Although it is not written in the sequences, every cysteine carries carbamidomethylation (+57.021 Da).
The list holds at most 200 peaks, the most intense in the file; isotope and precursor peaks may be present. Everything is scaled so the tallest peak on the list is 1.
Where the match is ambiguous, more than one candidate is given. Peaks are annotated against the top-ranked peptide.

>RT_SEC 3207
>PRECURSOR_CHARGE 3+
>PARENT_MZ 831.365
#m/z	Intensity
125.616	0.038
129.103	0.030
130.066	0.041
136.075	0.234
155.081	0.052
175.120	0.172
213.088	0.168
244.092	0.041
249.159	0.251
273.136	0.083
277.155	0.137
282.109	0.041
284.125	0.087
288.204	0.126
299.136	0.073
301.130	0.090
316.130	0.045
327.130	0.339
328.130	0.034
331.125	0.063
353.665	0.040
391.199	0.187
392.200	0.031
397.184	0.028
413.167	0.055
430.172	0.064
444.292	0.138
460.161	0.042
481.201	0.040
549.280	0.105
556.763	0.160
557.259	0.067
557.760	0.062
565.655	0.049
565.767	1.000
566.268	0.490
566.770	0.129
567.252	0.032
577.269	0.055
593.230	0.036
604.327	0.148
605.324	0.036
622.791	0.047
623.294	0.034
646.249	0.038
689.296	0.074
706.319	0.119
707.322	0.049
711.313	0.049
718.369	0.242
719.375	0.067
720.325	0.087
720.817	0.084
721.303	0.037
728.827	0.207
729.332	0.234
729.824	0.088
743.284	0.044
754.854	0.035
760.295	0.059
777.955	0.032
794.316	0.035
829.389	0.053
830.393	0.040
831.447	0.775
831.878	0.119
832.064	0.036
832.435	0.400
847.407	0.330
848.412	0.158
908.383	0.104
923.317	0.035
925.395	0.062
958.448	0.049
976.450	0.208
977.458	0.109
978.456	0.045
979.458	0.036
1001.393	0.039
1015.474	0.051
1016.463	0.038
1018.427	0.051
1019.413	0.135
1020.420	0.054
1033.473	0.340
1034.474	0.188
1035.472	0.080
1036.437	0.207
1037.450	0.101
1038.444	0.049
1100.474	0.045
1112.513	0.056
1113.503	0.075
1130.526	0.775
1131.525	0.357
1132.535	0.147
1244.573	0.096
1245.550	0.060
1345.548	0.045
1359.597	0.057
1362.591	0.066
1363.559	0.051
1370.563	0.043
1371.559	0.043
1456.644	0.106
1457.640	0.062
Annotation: 175.120 y(1) +R, 288.204 y(2) +I, 444.292 y(4) +GV, 604.327 y(5) +C, 718.369 y(6) +N, 847.407 y(7) +E, 976.450 y(8) +E, 1033.473 y(9) +G, 1130.526 y(10) +P, 565.767 y(10)++, 1244.573 y(11) +N, 622.791 y(11)++, 1359.597 y(12) +D, 1456.644 y(13) +P, 728.827 y(13)++, 277.155 b(2) +YL, 391.199 b(3) +N, 706.319 b(5) +WE, 908.383 b(7) +SD, 1036.437 b(8) +Q, 829.389 y(7)-H2O, 958.448 y(8)-H2O, 1015.474 y(9)-H2O, 1112.513 y(10)-H2O, 1113.503 y(10)-NH3, 556.763 y(10)-H2O++, 689.296 b(5)-NH3, 1018.427 b(8)-H2O, 1019.413 b(8)-NH3, 1345.548 b(11)-NH3, 249.159 a(2), 155.081 internal-PG, 213.088 internal-PD, 244.092 internal-DQ, 273.136 internal-NW-CO, 284.125 internal-PGE, 301.130 internal-NW, 316.130 internal-WE, 327.130 internal-PDN, 331.125 internal-SDQ, 413.167 internal-PGEE, 430.172 internal-NWE, 481.201 internal-PDNPG, 136.075 Imm-Y, 328.130 internal-PDN isotope, 392.200 b(3) isotope, 557.259 y(10)-H2O++ isotope, 557.760 y(10)-H2O++ 2nd isotope, 566.268 y(10)++ isotope, 566.770 y(10)++ 2nd isotope, 605.324 y(5) isotope, 623.294 y(11)++ isotope, 707.322 b(5) isotope, 719.375 y(6) isotope, 729.332 y(13)++ isotope, 830.393 y(7)-H2O isotope, 848.412 y(7) isotope, 977.458 y(8) isotope, 978.456 y(8) 2nd isotope, 979.458 y(8) 3rd isotope, 1020.420 b(8)-NH3 isotope, 1034.474 y(9) isotope, 1035.472 y(9) 2nd isotope, 1131.525 y(10) isotope, 1132.535 y(10) 2nd isotope, 1457.640 y(13) isotope
Peptide matches:
1. YLNWESDQPDNPGEENCGVIR (confidence 0.99)
Monoisotopic mass: 2491.0710 Da; Share of listed intensity explained: 75%; Bonds covered: 16 of 20; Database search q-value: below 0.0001; Protein match: C-type mannose receptor 2 (Mrc2, Q64449); Protein's organism: Mus musculus; Neutral mass: 2491.073 Da; Order not fixed by the main ion series: Y1-L2, W4-E5, S6-D7, G18-V19

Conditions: The sample material stems from Mus musculus. Conditions of this sample: material: primary myoblasts; genotype: floxed control (Tnf flox); time: 2 days differentiation; extract: cytoplasmic protein fraction. The digestion used trypsin. Instrument: Orbitrap Exploris 480 (fragmentation by HCD).